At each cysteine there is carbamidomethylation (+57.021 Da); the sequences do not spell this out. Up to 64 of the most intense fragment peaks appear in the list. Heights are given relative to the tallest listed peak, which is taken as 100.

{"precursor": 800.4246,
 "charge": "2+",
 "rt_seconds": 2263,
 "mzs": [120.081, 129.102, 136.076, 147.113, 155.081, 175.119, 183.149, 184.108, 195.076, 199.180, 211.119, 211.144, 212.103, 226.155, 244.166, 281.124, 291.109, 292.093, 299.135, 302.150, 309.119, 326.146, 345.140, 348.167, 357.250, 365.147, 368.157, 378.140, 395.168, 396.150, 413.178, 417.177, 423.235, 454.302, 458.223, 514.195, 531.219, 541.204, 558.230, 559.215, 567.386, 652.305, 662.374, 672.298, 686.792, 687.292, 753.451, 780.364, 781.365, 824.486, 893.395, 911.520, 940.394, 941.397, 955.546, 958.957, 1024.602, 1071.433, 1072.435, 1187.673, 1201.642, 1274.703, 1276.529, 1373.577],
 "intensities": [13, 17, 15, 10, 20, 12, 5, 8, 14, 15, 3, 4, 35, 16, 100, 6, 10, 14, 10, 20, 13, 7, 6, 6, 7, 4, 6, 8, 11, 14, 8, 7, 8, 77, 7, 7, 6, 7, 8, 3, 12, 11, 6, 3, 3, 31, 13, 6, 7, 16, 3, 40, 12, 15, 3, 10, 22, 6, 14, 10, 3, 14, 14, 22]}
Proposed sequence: NPNSYLSAGEIPLPK
Confidence in the match: almost certain
Backbone bonds with an ion: 12 of 14 | Protein match: Protein GPR107 (Gpr107, Q8BUV8) | Position in protein: 249-263 | Precursor neutral mass: 1598.835 Da | Order not fixed by the main ion series: N1-P2, G9-E10
Matched peaks:
y(1)-H2O	129.10
imm Y	136.08
y(1)	147.11
IP-CO internal	183.15
a(2)	184.11
b(2)-NH3	195.08
IP internal	211.14
b(2)	212.10
y(2)-H2O	226.16
y(2)	244.17
PNS-H2O internal	281.12
PNS internal	299.14
b(3)-NH3	309.12
b(3)	326.15
SAGE internal	345.14
y(3)	357.25
NSY internal	365.15
b(4)-H2O	395.17
b(4)-NH3	396.15
b(4)	413.18
y(4)	454.30
b(5)-H2O	558.23
b(5)-NH3	559.22
y(5)	567.39
b(6)-NH3	672.30
y(7)	753.45
y(8)	824.49
y(9)	911.52
y(10)	1024.60
y(11)	1187.67
y(12)	1274.70

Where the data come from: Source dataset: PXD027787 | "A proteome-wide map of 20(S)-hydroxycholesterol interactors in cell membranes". This one is from Mus musculus. The protease here was trypsin. Fragmentation was done with HCD.